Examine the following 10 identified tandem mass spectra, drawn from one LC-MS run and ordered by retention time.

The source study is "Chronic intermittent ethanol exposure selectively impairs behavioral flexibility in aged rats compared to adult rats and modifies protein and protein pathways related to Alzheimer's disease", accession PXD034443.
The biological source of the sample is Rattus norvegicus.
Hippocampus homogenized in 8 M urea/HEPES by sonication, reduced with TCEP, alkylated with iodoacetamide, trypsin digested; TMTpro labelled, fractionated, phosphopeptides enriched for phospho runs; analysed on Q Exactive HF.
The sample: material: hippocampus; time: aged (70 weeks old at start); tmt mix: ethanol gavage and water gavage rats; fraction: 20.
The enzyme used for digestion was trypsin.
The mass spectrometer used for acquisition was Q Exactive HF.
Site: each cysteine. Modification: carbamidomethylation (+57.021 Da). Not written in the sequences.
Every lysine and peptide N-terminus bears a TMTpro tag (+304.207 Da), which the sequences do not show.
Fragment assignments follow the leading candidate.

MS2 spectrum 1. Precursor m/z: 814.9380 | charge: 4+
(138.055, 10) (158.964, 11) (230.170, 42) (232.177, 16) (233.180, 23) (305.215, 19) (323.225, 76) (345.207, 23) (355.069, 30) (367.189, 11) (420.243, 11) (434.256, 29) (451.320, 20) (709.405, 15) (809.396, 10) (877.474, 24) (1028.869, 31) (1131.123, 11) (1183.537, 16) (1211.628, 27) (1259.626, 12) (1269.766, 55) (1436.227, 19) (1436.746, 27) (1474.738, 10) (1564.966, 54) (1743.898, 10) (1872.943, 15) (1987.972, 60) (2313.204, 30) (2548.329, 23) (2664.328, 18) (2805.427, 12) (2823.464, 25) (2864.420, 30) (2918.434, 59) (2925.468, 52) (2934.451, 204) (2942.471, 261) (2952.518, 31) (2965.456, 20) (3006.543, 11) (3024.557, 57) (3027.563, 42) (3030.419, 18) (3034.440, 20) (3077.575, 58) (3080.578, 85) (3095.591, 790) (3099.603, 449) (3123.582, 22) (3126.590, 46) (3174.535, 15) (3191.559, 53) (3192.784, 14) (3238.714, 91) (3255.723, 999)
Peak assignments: 451.320 y1; 709.405 y3; 1269.766 y5; 2823.464 y18; 434.256 b1; 809.396 b6; 1183.537 b10; 1743.898 b12; 1872.943 b13; 1987.972 b14; 2548.329 b16; 305.215 intact tag
Proposed sequence: EGSGSSSTGEQKEDQKEEK (confidence 0.90)
Chemical formula: C111[13C]28H230N28[15N]8O51; Calculated monoisotopic mass: 3255.7213 Da; Mass error: +0.5 ppm; Taxon: Rattus norvegicus

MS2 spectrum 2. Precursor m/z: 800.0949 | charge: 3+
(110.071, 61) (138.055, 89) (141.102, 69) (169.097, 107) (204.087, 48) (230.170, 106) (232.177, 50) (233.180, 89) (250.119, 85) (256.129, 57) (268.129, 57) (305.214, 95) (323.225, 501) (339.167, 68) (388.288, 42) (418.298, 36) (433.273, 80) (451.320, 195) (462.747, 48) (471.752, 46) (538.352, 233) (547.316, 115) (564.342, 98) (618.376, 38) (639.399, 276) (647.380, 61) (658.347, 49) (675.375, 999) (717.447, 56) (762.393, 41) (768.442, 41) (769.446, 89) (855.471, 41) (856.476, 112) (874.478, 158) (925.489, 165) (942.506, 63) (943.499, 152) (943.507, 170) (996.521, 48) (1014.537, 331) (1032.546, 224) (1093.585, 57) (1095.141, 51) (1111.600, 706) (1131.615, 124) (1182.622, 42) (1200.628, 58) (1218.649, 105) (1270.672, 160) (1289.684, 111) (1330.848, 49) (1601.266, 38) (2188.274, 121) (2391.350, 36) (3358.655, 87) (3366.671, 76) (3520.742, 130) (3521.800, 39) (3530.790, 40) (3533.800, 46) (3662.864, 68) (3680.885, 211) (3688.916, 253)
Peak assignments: 451.320 y1; 538.352 y2; 639.399 y3; 768.442 y4; 855.471 y5; 942.506 y6; 471.752 y6++; 433.273 b1; 547.316 b2; 675.375 b3; 462.747 y6-H2O++; 996.521 y7-NH3; 658.347 b3-NH3; 1200.628 b9-NH3; 1270.672 b10-H2O; 647.380 a3; 256.129 int SAP; 305.214 intact tag
Proposed sequence: QNQPTSAVSAPASSETSK (confidence 0.99)
Chemical formula: C88[13C]14H170N24[15N]4O37; Calculated monoisotopic mass: 2397.2633 Da; Mass error: -0.2 ppm; Taxon: Rattus norvegicus

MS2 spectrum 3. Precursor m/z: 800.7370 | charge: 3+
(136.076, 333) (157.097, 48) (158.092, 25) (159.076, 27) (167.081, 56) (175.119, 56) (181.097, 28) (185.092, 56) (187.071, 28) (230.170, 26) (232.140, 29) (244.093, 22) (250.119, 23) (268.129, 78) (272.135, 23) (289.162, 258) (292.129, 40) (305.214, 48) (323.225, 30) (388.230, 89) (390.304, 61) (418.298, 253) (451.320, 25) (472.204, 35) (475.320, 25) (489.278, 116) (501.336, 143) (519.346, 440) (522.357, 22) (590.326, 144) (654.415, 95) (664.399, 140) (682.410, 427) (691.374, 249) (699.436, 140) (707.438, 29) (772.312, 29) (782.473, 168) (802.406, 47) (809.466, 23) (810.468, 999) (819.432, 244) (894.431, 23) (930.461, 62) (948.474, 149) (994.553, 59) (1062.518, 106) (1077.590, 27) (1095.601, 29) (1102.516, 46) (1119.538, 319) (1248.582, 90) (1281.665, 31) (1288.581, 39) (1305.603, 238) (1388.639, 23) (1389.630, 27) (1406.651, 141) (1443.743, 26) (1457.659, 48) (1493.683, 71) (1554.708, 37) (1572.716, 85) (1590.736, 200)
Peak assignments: 175.119 y1; 232.140 y2; 289.162 y3; 388.230 y4; 489.278 y5; 590.326 y6; 691.374 y7; 819.432 y8; 948.474 y9; 1062.518 y10; 1119.538 y11; 1248.582 y12; 1305.603 y13; 1406.651 y14; 1493.683 y15; 1590.736 y16; 418.298 b1; 519.346 b2; 682.410 b3; 810.468 b4; 994.553 b6; 1095.601 b7; 1281.665 b9; 158.092 y1-NH3; 272.135 y3-NH3; 802.406 y8-NH3; 930.461 y9-H2O; 1102.516 y11-NH3; 1288.581 y13-NH3; 1388.639 y14-H2O; 1389.630 y14-NH3; 1572.716 y16-H2O; 501.336 b2-H2O; 664.399 b3-H2O; 1077.590 b7-H2O; 390.304 a1; 654.415 a3; 782.473 a4; 157.097 int VG; 159.076 int TG; 167.081 int PS-H2O; 185.092 int PS; 187.071 int GE; 244.093 int NE; 292.129 int YQ; 472.204 int PSTGE; 136.076 imm Y; 305.214 intact tag
Proposed sequence: ITYQPSTGEGNEQTTTVGGR (confidence 0.99)
Chemical formula: C94[13C]7H163N27[15N]2O38; Calculated monoisotopic mass: 2399.1889 Da; Mass error: +0.1 ppm; Taxon: Rattus norvegicus

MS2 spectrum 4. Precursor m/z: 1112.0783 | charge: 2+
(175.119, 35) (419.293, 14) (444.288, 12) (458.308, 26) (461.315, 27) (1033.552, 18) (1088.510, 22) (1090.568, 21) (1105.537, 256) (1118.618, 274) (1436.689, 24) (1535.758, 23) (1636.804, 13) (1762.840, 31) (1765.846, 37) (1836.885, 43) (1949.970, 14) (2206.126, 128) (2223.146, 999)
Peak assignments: 175.119 y1; 458.308 y4; 1118.618 y10; 1762.840 y16; 461.315 b1; 1105.537 b7; 1436.689 b10; 1535.758 b11; 1636.804 b12; 1765.846 b13; 1836.885 b14; 1949.970 b15; 1088.510 b7-NH3; 2223.146 precursor
Proposed sequence: RPSANCDPYAVTEAIVR (confidence 0.99)
Chemical formula: C89[13C]7H156N26[15N]2O30S; Calculated monoisotopic mass: 2222.1438 Da; Mass error: -0.8 ppm; Taxon: Rattus norvegicus

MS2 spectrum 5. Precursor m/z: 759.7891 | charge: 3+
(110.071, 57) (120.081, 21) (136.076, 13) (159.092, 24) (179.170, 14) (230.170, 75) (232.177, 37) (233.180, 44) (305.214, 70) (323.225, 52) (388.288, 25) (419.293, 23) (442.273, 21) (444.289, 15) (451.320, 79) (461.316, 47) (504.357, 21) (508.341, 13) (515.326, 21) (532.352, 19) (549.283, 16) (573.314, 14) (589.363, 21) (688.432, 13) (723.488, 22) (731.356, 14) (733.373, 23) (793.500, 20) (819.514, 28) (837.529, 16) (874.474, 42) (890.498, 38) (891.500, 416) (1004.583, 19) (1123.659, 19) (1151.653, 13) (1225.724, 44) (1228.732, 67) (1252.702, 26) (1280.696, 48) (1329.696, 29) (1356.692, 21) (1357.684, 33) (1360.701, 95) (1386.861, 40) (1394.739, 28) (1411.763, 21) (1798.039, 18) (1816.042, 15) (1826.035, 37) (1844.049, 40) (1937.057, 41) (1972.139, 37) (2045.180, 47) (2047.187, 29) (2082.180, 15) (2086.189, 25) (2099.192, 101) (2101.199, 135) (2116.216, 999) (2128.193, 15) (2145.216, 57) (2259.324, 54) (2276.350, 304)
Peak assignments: 451.320 y1; 1386.861 y6; 461.316 b1; 532.352 b2; 891.500 b5; 1004.583 b6; 1151.653 b7; 1280.696 b8; 1394.739 b9; 515.326 b2-NH3; 874.474 b5-NH3; 504.357 a2; 1123.659 a7; 1252.702 a8; 120.081 imm F; 305.214 intact tag
Proposed sequence: RAPFDLFENKK (confidence 0.99)
Chemical formula: C87[13C]21H172N20[15N]6O26; Calculated monoisotopic mass: 2276.3463 Da; Mass error: -0.4 ppm; Taxon: Rattus norvegicus

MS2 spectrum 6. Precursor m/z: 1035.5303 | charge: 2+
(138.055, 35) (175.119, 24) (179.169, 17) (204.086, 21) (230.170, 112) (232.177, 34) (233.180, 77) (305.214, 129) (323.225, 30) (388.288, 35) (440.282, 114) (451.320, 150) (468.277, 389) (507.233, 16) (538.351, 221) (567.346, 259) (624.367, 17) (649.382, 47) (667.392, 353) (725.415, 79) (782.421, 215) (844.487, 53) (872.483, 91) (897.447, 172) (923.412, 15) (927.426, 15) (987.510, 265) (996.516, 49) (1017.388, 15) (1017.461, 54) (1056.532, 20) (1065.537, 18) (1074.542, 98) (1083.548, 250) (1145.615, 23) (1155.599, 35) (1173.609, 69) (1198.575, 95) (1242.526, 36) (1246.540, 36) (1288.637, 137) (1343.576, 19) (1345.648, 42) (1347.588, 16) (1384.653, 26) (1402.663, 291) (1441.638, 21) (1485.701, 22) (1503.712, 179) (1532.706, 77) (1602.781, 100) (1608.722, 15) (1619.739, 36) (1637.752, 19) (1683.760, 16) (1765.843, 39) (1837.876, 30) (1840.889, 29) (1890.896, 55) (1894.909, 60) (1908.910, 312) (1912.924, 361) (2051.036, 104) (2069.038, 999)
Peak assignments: 451.320 y1; 538.351 y2; 667.392 y3; 782.421 y4; 897.447 y5; 996.516 y6; 1083.548 y7; 1198.575 y8; 1345.648 y9; 1402.663 y10; 1503.712 y11; 1602.781 y12; 468.277 b1; 567.346 b2; 725.415 b4; 872.483 b5; 987.510 b6; 1074.542 b7; 1173.609 b8; 1288.637 b9; 1532.706 b11; 1619.739 b12; 649.382 y3-H2O; 1065.537 y7-H2O; 1384.653 y10-H2O; 1485.701 y11-H2O; 1056.532 b7-H2O; 1155.599 b8-H2O; 440.282 a1; 844.487 a5; 1145.615 a8; 305.214 intact tag
Proposed sequence: YVTGFDSVDDESK (confidence 0.99)
Chemical formula: C79[13C]14H142N16[15N]4O32; Calculated monoisotopic mass: 2069.0450 Da; Mass error: +0.5 ppm; Taxon: Rattus norvegicus

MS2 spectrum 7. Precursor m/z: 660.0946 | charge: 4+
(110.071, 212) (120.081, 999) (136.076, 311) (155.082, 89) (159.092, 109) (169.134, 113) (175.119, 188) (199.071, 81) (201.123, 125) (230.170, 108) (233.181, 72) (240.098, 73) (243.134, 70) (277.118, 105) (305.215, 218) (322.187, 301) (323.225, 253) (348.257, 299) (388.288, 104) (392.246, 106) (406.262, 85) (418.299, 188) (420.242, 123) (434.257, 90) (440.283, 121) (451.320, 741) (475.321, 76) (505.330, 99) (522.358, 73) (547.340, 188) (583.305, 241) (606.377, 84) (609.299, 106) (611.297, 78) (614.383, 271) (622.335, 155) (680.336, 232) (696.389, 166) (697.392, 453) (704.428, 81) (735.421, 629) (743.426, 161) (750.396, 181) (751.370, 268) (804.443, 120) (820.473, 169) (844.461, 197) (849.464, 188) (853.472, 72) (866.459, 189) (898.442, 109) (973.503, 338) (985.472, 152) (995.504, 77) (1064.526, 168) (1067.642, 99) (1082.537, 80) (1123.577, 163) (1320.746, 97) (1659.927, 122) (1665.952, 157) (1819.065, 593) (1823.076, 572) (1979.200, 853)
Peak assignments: 451.320 y1; 614.383 y2; 743.426 y3; 406.262 b1; 622.335 b3; 750.396 b4; 849.464 b5; 853.472 y4-H2O; 1064.526 y15-NH3++; 136.076 imm Y; 305.215 intact tag
Proposed sequence: TSEQVCSVLESLEQEYK (confidence 0.90)
Chemical formula: C101[13C]14H187N23[15N]4O40S; Calculated monoisotopic mass: 2636.3500 Da; Mass error: -0.3 ppm; Taxon: Rattus norvegicus

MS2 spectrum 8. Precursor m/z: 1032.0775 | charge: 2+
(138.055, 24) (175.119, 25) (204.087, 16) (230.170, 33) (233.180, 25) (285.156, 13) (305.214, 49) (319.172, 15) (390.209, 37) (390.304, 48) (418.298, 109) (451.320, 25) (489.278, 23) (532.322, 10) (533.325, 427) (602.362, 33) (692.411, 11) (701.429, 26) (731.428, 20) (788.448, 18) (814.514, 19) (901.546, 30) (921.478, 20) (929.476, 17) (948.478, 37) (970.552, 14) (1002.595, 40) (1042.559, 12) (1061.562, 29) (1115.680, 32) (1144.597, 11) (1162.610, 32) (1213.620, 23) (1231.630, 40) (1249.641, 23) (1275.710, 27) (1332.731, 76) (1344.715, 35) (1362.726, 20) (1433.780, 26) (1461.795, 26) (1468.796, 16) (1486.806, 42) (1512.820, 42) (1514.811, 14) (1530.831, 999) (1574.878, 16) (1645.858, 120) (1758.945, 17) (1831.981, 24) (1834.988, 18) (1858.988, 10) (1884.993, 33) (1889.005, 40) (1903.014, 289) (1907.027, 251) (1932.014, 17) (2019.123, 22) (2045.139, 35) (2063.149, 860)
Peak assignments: 175.119 y1; 319.172 y3; 390.209 y4; 489.278 y5; 602.362 y6; 701.429 y7; 814.514 y8; 901.546 y9; 1002.595 y10; 1115.680 y11; 1275.710 y12; 1332.731 y13; 1433.780 y14; 1530.831 y15; 1645.858 y16; 418.298 b1; 533.325 b2; 731.428 b4; 788.448 b5; 948.478 b6; 1061.562 b7; 1162.610 b8; 1249.641 b9; 1362.726 b10; 1461.795 b11; 1574.878 b12; 1512.820 y15-H2O; 1144.597 b8-H2O; 1231.630 b9-H2O; 1344.715 b10-H2O; 390.304 a1; 2063.149 precursor; 305.214 intact tag
Proposed sequence: LDPTGCLTSLVLVASGR (confidence 0.99)
Chemical formula: C83[13C]7H156N22[15N]2O28S; Calculated monoisotopic mass: 2062.1417 Da; Mass error: -0.6 ppm; Taxon: Rattus norvegicus

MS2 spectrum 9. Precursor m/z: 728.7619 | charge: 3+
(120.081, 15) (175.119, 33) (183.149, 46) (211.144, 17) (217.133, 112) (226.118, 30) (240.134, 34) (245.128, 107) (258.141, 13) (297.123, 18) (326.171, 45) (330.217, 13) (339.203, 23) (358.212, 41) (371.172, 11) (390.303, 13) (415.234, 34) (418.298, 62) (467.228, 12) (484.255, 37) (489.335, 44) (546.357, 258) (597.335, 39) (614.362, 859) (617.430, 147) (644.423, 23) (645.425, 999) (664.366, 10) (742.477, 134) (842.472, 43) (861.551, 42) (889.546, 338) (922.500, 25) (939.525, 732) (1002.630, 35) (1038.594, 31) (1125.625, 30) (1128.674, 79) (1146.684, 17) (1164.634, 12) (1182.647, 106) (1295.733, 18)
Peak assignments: 175.119 y1; 614.362 y5; 842.472 y7; 939.525 y8; 1038.594 y9; 1125.625 y10; 1182.647 y11; 1295.733 y12; 418.298 b1; 489.335 b2; 546.357 b3; 645.425 b4; 742.477 b5; 889.546 b6; 1002.630 b7; 1146.684 b9; 597.335 y5-NH3; 922.500 y8-NH3; 1164.634 y11-H2O; 1128.674 b9-H2O; 390.303 a1; 617.430 a4; 861.551 a6; 183.149 int PL-CO; 211.144 int PL; 217.133 int PF-CO; 226.118 int PQ; 245.128 int PF; 326.171 int PLD; 339.203 int PQL; 358.212 int PFL; 415.234 int PFLG; 664.366 int PLDPQL; 120.081 imm F
Proposed sequence: LAGVPFLGSVPLDPQLTR (confidence 0.99)
Chemical formula: C95[13C]7H167N23[15N]2O27; Calculated monoisotopic mass: 2183.2639 Da; Mass error: -0.0 ppm; Taxon: Rattus norvegicus

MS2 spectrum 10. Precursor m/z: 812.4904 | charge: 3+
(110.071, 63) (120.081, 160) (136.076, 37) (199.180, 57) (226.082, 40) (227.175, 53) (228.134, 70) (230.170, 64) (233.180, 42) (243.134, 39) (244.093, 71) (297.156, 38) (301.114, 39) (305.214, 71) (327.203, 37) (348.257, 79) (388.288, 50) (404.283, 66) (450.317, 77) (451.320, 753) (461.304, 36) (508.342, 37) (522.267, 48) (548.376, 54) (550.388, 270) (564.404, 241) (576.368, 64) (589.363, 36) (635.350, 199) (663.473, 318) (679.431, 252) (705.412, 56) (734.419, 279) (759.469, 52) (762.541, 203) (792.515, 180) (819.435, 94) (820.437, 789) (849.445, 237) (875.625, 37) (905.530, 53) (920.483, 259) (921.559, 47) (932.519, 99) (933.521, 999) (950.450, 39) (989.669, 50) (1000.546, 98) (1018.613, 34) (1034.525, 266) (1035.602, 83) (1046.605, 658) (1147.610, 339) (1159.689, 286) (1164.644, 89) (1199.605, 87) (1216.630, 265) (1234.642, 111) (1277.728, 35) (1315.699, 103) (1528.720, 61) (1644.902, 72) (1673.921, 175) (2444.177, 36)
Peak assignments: 451.320 y1; 550.388 y2; 663.473 y3; 762.541 y4; 875.625 y5; 989.669 y6; 522.267 b2; 635.350 b3; 734.419 b4; 849.445 b5; 920.483 b6; 1034.525 b7; 1147.610 b8; 1234.642 b9; 1673.921 b13; 1216.630 b9-H2O; 1315.699 b10-H2O; 228.134 int NL; 301.114 int DAN; 327.203 int VLN; 305.214 intact tag
Proposed sequence: GCIVDANLSVLNLVIVK (confidence 0.99)
Chemical formula: C97[13C]14H193N23[15N]4O30S; Calculated monoisotopic mass: 2434.4478 Da; Mass error: +0.6 ppm
Likely also present: VTAEDLILIENELDIK (3+), giving 564.404 y2; 576.368 b3; 679.431 y3; 705.412 b4; 792.515 y4; 820.437 b5; 921.559 y5; 933.521 b6; 1035.602 y6; 1046.605 b7; 1159.689 b8; 1164.644 y7; 1277.728 y8; 1644.902 b12